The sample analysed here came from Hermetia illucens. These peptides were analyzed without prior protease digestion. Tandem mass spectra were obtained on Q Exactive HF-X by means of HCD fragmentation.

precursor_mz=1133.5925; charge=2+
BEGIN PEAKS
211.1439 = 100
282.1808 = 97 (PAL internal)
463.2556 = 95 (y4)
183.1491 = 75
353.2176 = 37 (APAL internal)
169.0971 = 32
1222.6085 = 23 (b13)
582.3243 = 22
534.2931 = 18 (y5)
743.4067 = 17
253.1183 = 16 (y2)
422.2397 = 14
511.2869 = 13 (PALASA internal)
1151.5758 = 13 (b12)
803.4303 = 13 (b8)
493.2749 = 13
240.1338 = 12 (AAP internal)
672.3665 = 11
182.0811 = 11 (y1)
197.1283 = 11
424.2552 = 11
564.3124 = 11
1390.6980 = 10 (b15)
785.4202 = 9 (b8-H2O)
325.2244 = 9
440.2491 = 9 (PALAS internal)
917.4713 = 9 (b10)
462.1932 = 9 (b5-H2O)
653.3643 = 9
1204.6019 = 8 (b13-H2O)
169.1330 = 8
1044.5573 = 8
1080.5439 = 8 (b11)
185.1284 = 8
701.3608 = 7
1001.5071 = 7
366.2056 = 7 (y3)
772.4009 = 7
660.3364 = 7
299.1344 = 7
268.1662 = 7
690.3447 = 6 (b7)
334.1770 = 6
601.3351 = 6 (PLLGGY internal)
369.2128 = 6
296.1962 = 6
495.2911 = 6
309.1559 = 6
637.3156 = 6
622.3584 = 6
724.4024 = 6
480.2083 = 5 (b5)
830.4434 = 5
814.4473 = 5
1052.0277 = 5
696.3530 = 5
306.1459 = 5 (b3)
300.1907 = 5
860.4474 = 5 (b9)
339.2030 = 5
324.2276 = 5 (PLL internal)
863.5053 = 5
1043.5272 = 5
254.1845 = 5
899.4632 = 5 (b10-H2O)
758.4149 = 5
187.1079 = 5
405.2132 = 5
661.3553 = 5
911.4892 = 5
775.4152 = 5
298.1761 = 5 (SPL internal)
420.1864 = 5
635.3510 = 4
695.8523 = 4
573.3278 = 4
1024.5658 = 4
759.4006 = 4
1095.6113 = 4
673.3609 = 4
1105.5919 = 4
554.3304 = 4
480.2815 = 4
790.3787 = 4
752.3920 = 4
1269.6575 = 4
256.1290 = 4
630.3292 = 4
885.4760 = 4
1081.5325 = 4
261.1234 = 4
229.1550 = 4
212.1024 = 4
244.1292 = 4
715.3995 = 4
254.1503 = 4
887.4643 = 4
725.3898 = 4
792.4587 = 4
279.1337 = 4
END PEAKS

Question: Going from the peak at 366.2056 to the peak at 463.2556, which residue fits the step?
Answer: The gap comes to 97.0500. The residue that fits is proline (P), residue mass 97.0528.

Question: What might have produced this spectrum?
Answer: AAYSSPLLGGYAAPALASAAPLAY, probability 0.99

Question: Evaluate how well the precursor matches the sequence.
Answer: Theoretical m/z 1133.5913; mass error +1.0 ppm.